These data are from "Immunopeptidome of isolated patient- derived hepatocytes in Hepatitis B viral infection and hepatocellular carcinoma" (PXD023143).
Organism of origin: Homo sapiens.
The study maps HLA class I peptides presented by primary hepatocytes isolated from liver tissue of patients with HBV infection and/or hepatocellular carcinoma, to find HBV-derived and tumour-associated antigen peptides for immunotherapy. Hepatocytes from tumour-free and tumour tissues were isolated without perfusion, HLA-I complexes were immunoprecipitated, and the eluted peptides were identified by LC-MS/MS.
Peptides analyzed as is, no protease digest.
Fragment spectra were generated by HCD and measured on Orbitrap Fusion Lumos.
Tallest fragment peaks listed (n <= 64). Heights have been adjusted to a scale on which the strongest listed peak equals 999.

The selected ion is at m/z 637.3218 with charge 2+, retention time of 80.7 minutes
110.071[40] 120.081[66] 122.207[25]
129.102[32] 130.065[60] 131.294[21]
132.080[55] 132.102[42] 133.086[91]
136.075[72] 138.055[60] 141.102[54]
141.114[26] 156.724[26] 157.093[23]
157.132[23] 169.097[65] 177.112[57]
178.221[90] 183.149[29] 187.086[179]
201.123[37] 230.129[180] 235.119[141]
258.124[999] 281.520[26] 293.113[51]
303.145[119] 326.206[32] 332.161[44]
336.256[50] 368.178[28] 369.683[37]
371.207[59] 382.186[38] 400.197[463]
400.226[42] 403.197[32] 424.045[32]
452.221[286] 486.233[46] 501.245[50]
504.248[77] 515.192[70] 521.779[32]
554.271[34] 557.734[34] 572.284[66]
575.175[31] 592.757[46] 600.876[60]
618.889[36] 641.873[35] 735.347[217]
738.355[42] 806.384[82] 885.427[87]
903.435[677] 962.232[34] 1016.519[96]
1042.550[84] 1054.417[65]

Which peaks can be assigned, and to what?
y2 +HF = 303.145; y3 +P = 400.197; y4 +T = 501.245; y5 +A = 572.284; y6 +Y = 735.347; y6^2 = 368.178; y7 +A = 806.384; y8 +P = 903.435; y8^2 = 452.221; y9 +L = 1016.519; b2 +AW = 258.124; b3 +L = 371.207; y3-18 = 382.186; y5-18 = 554.271; y8-18 = 885.427; a2 = 230.129; PA-28 internal = 141.102; PA internal = 169.097; PH internal = 235.119; PAY internal = 332.161; PAYA internal = 403.197; PAYAT internal = 504.248; imm H = 110.071; imm F = 120.081; imm Y = 136.075

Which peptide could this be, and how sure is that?
AWLPAYATPHF
Match confidence: very high, 99%

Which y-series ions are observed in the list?
y2, y3, y4, y5, y6, y7, y8 and y9.

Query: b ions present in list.
b2 and b3.

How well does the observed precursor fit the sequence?
Referenced to the computed m/z of 637.3218, the error is -0.1 ppm.

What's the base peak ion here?
m/z 258.124 corresponds to b2, i.e. the first 2 residues (AW), charge 1+.